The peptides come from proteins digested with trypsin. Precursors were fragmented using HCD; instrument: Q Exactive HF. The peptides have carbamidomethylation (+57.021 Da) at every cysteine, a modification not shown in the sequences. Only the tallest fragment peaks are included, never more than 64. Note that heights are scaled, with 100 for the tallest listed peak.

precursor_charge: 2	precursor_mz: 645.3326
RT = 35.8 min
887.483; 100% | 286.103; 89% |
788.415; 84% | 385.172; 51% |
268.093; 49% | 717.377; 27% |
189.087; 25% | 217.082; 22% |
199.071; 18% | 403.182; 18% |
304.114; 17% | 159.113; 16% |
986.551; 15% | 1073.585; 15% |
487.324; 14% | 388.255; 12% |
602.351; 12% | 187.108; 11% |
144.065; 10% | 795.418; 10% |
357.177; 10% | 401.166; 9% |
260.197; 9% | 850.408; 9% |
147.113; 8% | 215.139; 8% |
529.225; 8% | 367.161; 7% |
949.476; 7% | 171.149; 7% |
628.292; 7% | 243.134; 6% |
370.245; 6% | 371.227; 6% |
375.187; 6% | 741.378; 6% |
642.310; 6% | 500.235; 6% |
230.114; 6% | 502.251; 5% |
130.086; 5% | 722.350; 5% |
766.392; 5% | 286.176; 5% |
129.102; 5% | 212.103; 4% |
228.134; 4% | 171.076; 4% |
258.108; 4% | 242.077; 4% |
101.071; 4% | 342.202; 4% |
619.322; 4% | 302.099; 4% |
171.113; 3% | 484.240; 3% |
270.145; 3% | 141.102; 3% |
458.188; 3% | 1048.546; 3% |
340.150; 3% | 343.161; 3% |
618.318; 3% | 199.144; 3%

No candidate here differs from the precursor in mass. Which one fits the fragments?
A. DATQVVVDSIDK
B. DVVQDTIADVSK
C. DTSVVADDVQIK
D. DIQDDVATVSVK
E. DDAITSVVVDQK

Option C. Per candidate, the matched b and y ions number 1 for A, 1 for B, 14 for C, 2 for D and 2 for E.

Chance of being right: 99%
What each peak is:
* 147.113 = y1
* 260.197 = y2
* 388.255 = y3
* 487.324 = y4
* 602.351 = y5
* 717.377 = y6
* 788.415 = y7
* 887.483 = y8
* 986.551 = y9
* 1073.585 = y10
* 217.082 = b2
* 304.114 = b3
* 403.182 = b4
* 502.251 = b5
* 129.102 = y1-H2O
* 130.086 = y1-NH3
* 370.245 = y3-H2O
* 371.227 = y3-NH3
* 199.071 = b2-H2O
* 286.103 = b3-H2O
* 385.172 = b4-H2O
* 484.240 = b5-H2O
* 189.087 = a2
* 375.187 = a4
* 159.113 = internal SV-CO
* 171.113 = internal VA
* 171.149 = internal VV-CO
* 187.108 = internal SV
* 199.144 = internal VV
* 228.134 = internal VQ
* 286.176 = internal SVV
* 302.099 = internal ADD
* 343.161 = internal DVQ
* 401.166 = internal VADD
* 458.188 = internal DDVQ
* 101.071 = imm. Q